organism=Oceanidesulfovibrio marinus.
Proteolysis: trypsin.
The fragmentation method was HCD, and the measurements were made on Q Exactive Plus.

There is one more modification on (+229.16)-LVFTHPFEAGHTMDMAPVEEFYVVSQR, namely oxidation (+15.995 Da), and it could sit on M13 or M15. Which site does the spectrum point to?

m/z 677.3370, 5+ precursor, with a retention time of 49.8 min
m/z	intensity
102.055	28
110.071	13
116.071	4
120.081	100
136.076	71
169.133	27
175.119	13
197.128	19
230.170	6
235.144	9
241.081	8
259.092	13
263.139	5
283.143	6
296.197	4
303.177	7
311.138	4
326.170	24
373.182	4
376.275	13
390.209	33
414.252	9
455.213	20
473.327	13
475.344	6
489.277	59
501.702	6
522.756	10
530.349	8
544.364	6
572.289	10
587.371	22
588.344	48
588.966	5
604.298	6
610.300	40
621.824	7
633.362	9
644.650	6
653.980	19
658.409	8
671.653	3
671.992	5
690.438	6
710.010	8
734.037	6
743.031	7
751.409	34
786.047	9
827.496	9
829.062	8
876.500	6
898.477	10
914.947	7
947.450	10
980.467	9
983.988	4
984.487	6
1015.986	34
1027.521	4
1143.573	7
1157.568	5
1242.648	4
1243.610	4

Take b14^3 at 610.300 and b14^2 at 914.947: this evidence fits M13 and not M15. The peptide is (+229.16)-LVFTHPFEAGHTM(+15.99)DMAPVEEFYVVSQR; the site is M13.

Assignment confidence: probable
Not ruled out: (+229.16)-LVFTHPFEAGHTMDM(+15.99)APVEEFYVVSQR (outside chance)
Identified fragments for the leading candidate: 102.06 imm(E), 110.07 imm(H), 120.08 imm(F), 136.08 imm(Y), 169.13 int PV-CO, 175.12 y1, 197.13 int PV, 230.17 tag ion, 235.14 int YV-CO, 241.08 int EE-H2O, 259.09 int EE, 263.14 int YV, 283.14 int FY-CO, 303.18 y2, 311.14 int FY, 326.17 int PVE, 373.18 y3-NH3, 390.21 y3, 414.25 b5^2, 455.21 int PVEE, 489.28 y4, 588.34 y5, 610.30 b14^3, 653.98 b15^3, 690.44 b4, 710.01 b17^3, 743.03 b18^3, 751.41 y6, 786.05 b19^3, 827.50 b5, 829.06 b20^3, 898.48 y7, 914.95 b14^2, 980.47 b15^2, 1015.99 b16^2, 1027.52 y8